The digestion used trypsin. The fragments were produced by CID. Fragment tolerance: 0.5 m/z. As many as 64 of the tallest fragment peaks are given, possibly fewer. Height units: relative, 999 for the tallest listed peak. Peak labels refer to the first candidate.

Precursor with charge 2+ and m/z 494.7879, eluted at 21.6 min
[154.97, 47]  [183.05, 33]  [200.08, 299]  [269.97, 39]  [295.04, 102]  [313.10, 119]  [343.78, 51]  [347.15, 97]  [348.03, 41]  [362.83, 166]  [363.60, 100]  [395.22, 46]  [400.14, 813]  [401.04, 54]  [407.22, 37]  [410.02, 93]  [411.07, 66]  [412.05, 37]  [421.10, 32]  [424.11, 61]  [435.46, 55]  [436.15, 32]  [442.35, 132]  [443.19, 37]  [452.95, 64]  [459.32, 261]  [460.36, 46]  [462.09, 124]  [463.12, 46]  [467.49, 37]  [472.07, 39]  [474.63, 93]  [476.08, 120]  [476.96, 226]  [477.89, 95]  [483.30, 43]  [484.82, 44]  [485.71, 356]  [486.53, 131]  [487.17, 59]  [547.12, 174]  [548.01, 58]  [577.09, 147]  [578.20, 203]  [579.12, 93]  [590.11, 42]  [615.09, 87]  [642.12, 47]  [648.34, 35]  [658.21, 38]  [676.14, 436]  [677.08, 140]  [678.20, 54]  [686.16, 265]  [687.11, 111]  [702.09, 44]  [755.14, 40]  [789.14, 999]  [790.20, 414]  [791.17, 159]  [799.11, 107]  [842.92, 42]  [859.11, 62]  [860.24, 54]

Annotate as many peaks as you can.
789.14 y7 | 676.14 y6 | 790.20 y7 isotope | 485.71 precursor-H2O^2+ | 200.08 b2 | 459.32 y8^2+ | 547.12 y5 | 677.08 y6 isotope | 442.35 b4 | 476.08 y4 | 313.10 b3 | 295.04 b3-H2O | 347.15 y3 | 424.11 b4-H2O | 548.01 y5 isotope | 642.12 b6 | 395.22 y7^2+ | 658.21 y6-H2O | 443.19 b4 isotope | 183.05 b2-NH3

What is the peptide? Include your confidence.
{"AKIEAELSK": "very high"}

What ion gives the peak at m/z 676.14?
Peak m/z 676.14 -> y6: the last 6 residues (EAELSK), charge 1+.

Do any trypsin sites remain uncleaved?
1: after K2.

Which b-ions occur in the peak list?
b2, b3, b4 and b6.